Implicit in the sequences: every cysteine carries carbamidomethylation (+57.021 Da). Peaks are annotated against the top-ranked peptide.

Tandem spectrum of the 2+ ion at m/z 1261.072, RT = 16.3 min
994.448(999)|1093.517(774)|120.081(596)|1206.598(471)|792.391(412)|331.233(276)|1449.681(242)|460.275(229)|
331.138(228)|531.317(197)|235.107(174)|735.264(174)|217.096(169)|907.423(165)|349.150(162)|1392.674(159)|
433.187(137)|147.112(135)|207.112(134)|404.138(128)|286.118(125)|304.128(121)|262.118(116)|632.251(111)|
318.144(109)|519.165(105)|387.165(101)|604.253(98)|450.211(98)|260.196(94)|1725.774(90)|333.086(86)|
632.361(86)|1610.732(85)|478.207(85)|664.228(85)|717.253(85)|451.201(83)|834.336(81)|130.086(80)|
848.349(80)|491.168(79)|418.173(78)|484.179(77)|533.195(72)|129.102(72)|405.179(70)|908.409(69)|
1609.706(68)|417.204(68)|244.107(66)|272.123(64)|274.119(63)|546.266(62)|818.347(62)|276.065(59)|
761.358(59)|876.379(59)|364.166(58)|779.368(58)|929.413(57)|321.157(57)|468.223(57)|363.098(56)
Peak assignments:
- 147.112: y1
- 260.196: y2
- 331.233: y3
- 460.275: y4
- 531.317: y5
- 632.361: y6
- 792.391: y7
- 907.423: y8
- 994.448: y9
- 1093.517: y10
- 1206.598: y11
- 1392.674: y12
- 262.118: b3
- 349.150: b4
- 129.102: y1-H2O
- 130.086: y1-NH3
- 244.107: b3-H2O
- 331.138: b4-H2O
- 478.207: b5-H2O
- 779.368: b8-H2O
- 321.157: a4
- 207.112: internal-FS-CO
- 217.096: internal-FS-H2O
- 235.107: internal-FS
- 272.123: internal-AEA
- 276.065: internal-DC
- 333.086: internal-DCG
- 363.098: internal-SDC
- 404.138: internal-CGW
- 519.165: internal-DCGW
- 120.081: F immonium
Best match: GGFSFSTLDCGWIVSDCTAEALK (high)
PTMs: only the fixed ones
Chemical formula: C110H165N27O37S2
Calculated mass: 2520.1301 Da
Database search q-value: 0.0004
Precursor neutral mass: 2520.129 Da

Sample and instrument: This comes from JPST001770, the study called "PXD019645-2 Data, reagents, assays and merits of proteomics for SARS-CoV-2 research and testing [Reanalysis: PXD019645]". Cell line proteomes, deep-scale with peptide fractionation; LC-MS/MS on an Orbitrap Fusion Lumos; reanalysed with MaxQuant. Digest: trypsin. The mass spectrometer used for acquisition was Orbitrap Fusion Lumos.